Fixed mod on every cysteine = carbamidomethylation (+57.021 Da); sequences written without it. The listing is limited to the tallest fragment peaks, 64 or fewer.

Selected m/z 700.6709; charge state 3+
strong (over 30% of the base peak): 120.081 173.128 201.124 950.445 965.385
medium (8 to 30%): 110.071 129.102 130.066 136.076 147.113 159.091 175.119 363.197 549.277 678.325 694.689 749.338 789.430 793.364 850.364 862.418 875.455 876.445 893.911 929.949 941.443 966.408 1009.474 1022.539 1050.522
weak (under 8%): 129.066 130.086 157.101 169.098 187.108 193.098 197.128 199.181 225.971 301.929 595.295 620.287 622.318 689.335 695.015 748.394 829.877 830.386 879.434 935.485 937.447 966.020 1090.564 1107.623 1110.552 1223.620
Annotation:
y1 +R 175.119
y3 +TS 363.197
y4 +W 549.277
y5 +E 678.325
y7 +GD 850.364
y8 +D 965.385
y14(2+) 893.911
y15(2+) +L 950.445
b2 +TV 201.124
b7 875.455
b8 +F 1022.539
y15-18(2+) 941.443
a2 173.128
imm(F) 120.081
imm(W) 159.091
Top candidate: TVLFREEFLDGDEWTSR [very high, 99%]
Chemical formula: C94H138N24O31
Precursor error: -2.4 ppm
Backbone bonds with an ion: 10 of 16
Peptide ends: one end was not made by the enzyme
Residues whose order the peaks leave open: T1-V2, F4-E7, G11-D12, T15-S16

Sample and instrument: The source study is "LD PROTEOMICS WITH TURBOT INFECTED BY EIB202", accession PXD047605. Origin (species): Scophthalmus maximus. Experimental condition: material: liver lipid droplets; time: 48 hours post-injection; treatment: PBS injection (control). Enzyme used for proteolysis: trypsin. Precursors were fragmented using HCD; instrument: Q Exactive HF.